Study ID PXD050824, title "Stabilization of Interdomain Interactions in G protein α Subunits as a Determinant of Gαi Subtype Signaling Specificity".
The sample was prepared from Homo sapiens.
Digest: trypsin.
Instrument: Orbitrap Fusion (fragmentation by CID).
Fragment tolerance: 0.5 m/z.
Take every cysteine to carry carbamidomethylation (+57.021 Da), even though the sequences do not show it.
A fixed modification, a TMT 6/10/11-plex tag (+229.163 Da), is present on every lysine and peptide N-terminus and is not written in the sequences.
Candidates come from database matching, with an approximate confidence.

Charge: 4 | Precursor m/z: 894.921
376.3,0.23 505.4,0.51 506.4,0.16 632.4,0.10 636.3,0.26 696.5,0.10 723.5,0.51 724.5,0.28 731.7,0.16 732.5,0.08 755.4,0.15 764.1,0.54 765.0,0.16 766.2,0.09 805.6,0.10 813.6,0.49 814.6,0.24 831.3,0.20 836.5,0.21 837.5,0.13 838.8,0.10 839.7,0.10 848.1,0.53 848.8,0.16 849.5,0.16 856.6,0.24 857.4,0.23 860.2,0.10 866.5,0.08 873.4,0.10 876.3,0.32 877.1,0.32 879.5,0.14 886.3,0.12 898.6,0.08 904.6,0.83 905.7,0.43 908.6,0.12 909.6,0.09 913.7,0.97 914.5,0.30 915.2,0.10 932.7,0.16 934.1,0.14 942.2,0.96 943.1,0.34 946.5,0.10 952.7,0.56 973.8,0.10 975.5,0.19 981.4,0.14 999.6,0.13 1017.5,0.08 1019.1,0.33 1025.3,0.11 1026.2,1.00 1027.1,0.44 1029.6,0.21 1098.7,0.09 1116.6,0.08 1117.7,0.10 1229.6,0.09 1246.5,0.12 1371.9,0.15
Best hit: NSM(ox)HVDM(ox)ADEAYSIGPAPSQQSYLSMEK (99%)
Modifications: oxidation on M3 and oxidation on M7; Chemical formula: C146[13C]8H240N36[15N]2O53S3; Bond coverage: 12 of 27; Protein match: Methylcrotonoyl-CoA carboxylase subunit alpha, mitochondrial (MCCC1, Q96RQ3); Position in protein: 85-112; Measured neutral mass: 3575.655 Da; Order not fixed by the main ion series: N1-E10, A11-Y12, S13-I14, P16-A17, P18-Q21
Annotated peaks: 376.3 y1+, 505.4 y2+, 506.4 y2+ 13C, 636.3 y3+, 696.5 b10++, 723.5 y4+, 724.5 y4+ 13C, 764.1 y11++, 813.6 b12++, 836.5 y5+, 837.5 y5+ 13C, 848.1 y13++, 876.3 y14++, 904.6 b14-H2O++, 913.7 b14++, 942.2 b15++, 999.6 y6+, 1026.2 b17++, 1246.5 b21++